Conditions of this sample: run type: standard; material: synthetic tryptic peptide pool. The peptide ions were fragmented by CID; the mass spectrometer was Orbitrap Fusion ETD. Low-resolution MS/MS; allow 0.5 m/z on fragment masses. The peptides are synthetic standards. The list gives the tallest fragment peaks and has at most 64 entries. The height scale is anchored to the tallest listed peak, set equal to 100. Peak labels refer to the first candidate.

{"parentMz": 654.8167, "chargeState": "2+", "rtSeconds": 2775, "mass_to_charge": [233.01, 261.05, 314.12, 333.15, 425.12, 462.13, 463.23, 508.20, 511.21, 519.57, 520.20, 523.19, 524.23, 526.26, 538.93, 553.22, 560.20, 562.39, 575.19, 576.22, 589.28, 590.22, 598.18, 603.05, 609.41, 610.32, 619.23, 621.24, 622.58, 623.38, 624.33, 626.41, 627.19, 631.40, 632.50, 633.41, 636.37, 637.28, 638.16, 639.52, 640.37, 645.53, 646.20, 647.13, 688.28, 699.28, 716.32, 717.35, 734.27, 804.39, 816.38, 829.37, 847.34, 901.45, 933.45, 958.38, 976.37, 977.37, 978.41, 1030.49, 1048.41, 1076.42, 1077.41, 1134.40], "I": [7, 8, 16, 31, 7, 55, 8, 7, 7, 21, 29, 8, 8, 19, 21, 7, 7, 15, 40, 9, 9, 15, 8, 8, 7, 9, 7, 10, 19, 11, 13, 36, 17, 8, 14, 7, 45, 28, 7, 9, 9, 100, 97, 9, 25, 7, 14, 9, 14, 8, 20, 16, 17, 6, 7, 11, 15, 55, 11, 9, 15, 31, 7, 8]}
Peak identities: 333.15 (y3), 462.13 (y4), 575.19 (y5), 688.28 (y6), 977.37 (y8), 1076.42 (y9), 538.93 (y9 2+), 589.28 (y10 2+), 233.01 (b2), 621.24 (b5), 734.27 (b6), 847.34 (b7), 976.37 (b8), 1134.40 (b10), 314.12 (b3-H2O), 603.05 (b5-H2O), 716.32 (b6-H2O), 829.37 (b7-H2O), 958.38 (b8-H2O), 645.53 (precursor-H2O 2+), 463.23 (y4 iso1), 576.22 (y5 iso1), 978.41 (y8 iso1), 1077.41 (y9 iso1)
Candidates:
- MTVC[Carbamidomethyl]Q[Deamidated]LIEGTR (99%)
PTMs: carbamidomethylation on C4 and deamidation on Q5
Share of listed intensity explained: 47%
Bond coverage: 8 of 10
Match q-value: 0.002
Measured neutral mass: 1307.619 Da